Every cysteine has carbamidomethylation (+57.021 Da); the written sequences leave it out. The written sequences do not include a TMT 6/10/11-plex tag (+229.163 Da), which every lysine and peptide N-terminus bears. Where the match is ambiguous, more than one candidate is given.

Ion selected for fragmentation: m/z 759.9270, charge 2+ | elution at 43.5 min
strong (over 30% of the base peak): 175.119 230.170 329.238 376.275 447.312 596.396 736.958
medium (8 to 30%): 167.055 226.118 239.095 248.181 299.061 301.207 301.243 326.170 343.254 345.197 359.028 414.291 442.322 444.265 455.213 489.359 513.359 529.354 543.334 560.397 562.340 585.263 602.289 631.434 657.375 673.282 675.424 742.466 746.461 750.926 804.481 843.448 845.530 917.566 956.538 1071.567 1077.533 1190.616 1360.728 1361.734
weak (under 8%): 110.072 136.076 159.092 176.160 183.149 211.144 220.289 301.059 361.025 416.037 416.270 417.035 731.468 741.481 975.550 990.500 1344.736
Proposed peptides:
1. VLSFAGLPQSDR - 99%
Mods: only the fixed ones; Theoretical neutral mass: 1517.8405 Da; Error: -0.7 ppm; Share of listed intensity explained: 30%; Bond coverage: 6 of 11; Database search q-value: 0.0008; Precursor neutral mass: 1517.839 Da; Residues whose order the peaks leave open: F4-G6, P8-D11
Fragment assignments:
175.119	y1
602.289	y5
990.500	y9
1077.533	y10
1190.616	y11
329.238	b1
442.322	b2
529.354	b3
804.481	b6
917.566	b7
1344.736	b11
585.263	y5-NH3
301.243	a1
750.926	p-H2O++
230.170	intact tag

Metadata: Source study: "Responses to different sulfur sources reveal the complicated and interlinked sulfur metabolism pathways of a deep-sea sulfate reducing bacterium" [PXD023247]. Biological source: Oceanidesulfovibrio marinus. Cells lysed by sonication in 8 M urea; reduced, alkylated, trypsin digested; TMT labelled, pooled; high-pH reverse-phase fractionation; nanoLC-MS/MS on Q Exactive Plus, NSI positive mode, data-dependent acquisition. Sample details: run type: fraction series; strain: CS1; material: cells. The proteins underwent trypsin digestion. Fragmentation by HCD; spectra measured on Q Exactive Plus.